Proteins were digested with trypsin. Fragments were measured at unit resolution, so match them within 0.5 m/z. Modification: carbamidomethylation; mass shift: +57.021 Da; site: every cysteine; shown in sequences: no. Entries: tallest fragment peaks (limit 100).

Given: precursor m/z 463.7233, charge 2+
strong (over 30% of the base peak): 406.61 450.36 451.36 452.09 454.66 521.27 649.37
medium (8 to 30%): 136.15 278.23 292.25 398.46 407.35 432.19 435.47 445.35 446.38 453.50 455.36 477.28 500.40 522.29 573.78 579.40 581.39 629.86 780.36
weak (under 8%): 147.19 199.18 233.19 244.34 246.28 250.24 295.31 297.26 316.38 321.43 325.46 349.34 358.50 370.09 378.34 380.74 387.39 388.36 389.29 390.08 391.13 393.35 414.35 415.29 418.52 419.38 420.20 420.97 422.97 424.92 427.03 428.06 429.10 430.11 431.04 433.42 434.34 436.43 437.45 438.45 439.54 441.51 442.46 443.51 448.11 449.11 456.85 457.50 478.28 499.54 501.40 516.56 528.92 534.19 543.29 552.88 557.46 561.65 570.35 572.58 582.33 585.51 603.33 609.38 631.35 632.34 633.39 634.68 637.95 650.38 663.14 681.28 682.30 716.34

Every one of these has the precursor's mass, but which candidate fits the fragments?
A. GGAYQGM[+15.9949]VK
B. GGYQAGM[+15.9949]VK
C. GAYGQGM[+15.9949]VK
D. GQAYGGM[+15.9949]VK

Candidate B.

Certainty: almost certain, 99%
What each peak is: y1 147.19 | y2 246.28 | y3 393.35 | y4 450.36 | y5 521.27 | y6 649.37 | y7^2 406.61 | y8^2 435.47 | b3 278.23 | b5 477.28 | b7 681.28 | b8 780.36 | a3 250.24 | precursor-18^2 454.66 | imm(Y) 136.15 | y4 iso1 451.36 | b5 iso1 478.28 | y5 iso1 522.29 | y6 iso1 650.38 | b7 iso1 682.30